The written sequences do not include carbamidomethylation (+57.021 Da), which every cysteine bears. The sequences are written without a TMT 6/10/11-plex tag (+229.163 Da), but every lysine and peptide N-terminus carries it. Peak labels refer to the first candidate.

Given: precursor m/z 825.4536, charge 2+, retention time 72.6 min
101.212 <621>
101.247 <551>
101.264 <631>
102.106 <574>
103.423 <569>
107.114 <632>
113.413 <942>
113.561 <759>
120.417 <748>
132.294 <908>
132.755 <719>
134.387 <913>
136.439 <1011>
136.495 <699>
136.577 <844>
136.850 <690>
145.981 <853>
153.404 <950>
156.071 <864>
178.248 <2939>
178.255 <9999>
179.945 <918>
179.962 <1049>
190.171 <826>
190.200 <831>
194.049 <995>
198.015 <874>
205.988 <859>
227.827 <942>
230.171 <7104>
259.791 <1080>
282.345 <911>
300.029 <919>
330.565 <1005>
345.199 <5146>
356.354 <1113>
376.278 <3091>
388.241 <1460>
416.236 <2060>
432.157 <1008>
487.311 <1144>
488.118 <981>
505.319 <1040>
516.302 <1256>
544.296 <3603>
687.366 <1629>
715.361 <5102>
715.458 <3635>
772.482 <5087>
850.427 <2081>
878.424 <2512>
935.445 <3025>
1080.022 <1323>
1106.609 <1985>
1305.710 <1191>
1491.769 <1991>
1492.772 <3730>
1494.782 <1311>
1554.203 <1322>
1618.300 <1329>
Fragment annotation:
  376.278 y1
  505.319 y2
  715.458 y4
  772.482 y5
  1106.609 y8
  1305.710 y10
  345.199 b1
  416.236 b2
  544.296 b3
  715.361 b5
  878.424 b6
  935.445 b7
  487.311 y2-H2O
  388.241 a2
  516.302 a3
  687.366 a5
  850.427 a6
  230.171 cleaved tag
Match: DAQGNYGPLEK (prob. 99%)
Formula: C67[13C]8H118N16[15N]2O23
Calculated mass: 1648.8826 Da
Precursor error: +6.1 ppm
Share of listed intensity explained: 50%
Bond coverage: 8 of 10
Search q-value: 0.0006
Protein: Hydrogen:quinone oxidoreductase (Dhaf_2742, B8FWF6)
Neutral mass: 1648.893 Da
Order not fixed by the main ion series: G4-N5, P8-L9

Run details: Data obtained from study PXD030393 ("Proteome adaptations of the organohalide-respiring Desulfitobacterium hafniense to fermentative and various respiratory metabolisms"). The sample is from Desulfitobacterium hafniense DCB-2. Experimental condition: strain: DCB-2; material: cells; extract: OFF-Gel peptide fraction; fraction: 03. Digest: trypsin. The instrument in this experiment was Orbitrap Fusion Lumos; ions were fragmented by HCD.